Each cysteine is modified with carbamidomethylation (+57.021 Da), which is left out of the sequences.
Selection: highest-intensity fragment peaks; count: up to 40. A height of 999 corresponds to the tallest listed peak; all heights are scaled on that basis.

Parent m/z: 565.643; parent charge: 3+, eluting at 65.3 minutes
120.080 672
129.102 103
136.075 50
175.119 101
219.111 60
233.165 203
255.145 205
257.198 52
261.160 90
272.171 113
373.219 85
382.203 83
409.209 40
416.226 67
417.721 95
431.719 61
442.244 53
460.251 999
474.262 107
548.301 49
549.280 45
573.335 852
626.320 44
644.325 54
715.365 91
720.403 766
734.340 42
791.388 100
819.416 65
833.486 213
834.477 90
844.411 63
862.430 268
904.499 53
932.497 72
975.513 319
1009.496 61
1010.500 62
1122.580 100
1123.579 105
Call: KKEEEFALFLSTPR - confident, 99%
PTMs: none; Calculated mass: 1693.9039 Da; Backbone bonds with an ion: 10 of 13; Taxon: Toxoplasma gondii; Measured neutral mass: 1693.907 Da; Residues the ladder does not order: none
Labelled peaks:
- 460.251: y4
- 573.335: y5
- 720.403: y6
- 120.080: immonium F
- 975.513: b8
- 862.430: b7
- 833.486: y7
- 255.145: y2-NH3
- 233.165: int. LF-CO
- 272.171: y2
- 1123.579: b9 M+1
- 129.102: b2 2+
- 175.119: y1
- 1122.580: b9
- 791.388: b6
- 261.160: int. LF
- 373.219: y3
- 431.719: b7 2+
- 219.111: int. FA
- 644.325: b5
- 442.244: y4-H2O
- 257.198: b2
- 626.320: b5-H2O

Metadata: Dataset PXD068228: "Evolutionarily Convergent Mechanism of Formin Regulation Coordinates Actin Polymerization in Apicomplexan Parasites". The sample was prepared from Toxoplasma gondii ME49. Recorded for this sample: strain: ME49; extract: in-gel tryptic digest. Digested with trypsin. The spectra were recorded on Orbitrap Eclipse.